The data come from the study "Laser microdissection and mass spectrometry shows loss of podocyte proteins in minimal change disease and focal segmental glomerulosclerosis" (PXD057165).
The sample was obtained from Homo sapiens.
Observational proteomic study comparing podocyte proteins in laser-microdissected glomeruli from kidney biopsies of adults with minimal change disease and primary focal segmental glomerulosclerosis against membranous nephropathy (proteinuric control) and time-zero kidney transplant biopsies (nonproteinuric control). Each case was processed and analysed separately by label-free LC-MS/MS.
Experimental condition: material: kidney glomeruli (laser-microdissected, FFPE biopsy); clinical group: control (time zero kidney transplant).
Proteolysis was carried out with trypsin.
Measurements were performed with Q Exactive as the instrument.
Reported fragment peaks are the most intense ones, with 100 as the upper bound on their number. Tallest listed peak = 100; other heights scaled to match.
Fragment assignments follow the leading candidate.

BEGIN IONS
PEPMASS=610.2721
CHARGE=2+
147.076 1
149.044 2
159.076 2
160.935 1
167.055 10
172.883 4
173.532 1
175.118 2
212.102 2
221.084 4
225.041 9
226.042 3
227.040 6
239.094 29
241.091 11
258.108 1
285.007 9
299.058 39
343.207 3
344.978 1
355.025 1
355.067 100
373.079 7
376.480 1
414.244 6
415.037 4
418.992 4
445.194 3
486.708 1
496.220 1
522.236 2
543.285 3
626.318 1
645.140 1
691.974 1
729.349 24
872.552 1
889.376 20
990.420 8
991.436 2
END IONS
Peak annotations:
y1 +R: 175.118
y3 +PA: 343.207
y4 +A: 414.244
y5 +E: 543.285
y7 +GE: 729.349
y8 +C[Carbamidomethyl]: 889.376
y8^2: 445.194
y9 +T: 990.420
b2 +AS: 159.076
y9-18^2: 486.708
b3-18: 212.102
Best hit: ASATC[Carbamidomethyl]GEEAPAR (99%)
Calculated mass: 1218.5299 Da
Mass error: -0.2 ppm
Share of listed intensity explained: 22%
Cleavages seen: 8 of 11
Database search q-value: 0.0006
Neutral mass: 1218.530 Da
Peptide ends: one end was not made by the enzyme